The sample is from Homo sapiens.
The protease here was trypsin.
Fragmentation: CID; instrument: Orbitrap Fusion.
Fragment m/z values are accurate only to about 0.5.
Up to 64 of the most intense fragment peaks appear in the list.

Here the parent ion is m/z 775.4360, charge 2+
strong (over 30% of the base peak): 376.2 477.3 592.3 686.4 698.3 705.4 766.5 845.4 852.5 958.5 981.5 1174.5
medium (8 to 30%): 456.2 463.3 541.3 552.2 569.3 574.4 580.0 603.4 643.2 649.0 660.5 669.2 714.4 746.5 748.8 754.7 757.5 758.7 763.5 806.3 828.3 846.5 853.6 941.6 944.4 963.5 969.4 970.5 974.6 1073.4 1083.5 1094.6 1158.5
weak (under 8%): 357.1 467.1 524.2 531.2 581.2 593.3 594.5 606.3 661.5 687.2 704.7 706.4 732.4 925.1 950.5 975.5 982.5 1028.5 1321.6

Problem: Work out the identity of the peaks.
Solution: 376.2: y1 +K(tmt), 477.3: y2 +T, 592.3: y3 +D, 705.4: y4 +L, 852.5: y5 +F, 981.5: y6 +E, 1094.6: y7 +I, 456.2: b4, 569.3: b5 +I, 698.3: b6 +E, 845.4: b7 +F, 958.5: b8 +L, 1073.4: b9 +D, 1174.5: b10 +T, 574.4: y3-H2O, 963.5: y6-H2O, 660.5: y9-H2O(2+), 552.2: b5-NH3, 828.3: b7-NH3, 541.3: a5, 766.5: precursor-H2O(2+), 593.3: y3 isotope, 706.4: y4 isotope, 846.5: b7 isotope, 853.6: y5 isotope, 982.5: y6 isotope

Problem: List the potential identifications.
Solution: VLDQIEFLDTK(tmt) (99%)